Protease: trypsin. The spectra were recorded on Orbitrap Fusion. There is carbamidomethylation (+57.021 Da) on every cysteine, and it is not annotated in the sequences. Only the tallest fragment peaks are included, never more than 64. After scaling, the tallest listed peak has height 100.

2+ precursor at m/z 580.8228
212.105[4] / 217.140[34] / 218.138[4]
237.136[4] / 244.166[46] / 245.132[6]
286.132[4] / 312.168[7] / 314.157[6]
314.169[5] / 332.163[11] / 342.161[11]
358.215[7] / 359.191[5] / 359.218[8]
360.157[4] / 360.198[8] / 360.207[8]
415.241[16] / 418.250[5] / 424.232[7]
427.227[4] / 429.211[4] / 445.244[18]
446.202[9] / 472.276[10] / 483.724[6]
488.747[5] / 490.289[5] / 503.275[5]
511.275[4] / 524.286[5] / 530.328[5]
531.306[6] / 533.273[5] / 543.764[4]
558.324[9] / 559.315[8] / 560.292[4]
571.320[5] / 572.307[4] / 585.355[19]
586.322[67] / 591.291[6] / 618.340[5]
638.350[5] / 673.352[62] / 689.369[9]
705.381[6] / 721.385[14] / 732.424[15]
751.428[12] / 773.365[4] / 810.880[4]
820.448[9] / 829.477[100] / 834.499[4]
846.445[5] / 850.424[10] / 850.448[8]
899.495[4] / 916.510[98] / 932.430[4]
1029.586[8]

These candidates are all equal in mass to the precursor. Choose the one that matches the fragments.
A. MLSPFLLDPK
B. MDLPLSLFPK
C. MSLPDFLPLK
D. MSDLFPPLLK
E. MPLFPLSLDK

It's A: MLSPFLLDPK. The b and y ions that match come to 13 for A, 3 for B, 6 for C, 1 for D and 2 for E.

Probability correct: 99%
What each peak is:
- 217.140: a2
- 244.166: y2
- 245.132: b2
- 314.157: b3-18
- 332.163: b3
- 342.161: y3-17
- 359.191: y3
- 415.241: y7^2
- 429.211: b4
- 445.244: LSPF internal
- 472.276: y4
- 572.307: p-17^2
- 585.355: y5
- 586.322: PFLLD internal
- 689.369: b6
- 732.424: y6
- 829.477: y7
- 899.495: y8-17
- 916.510: y8
- 1029.586: y9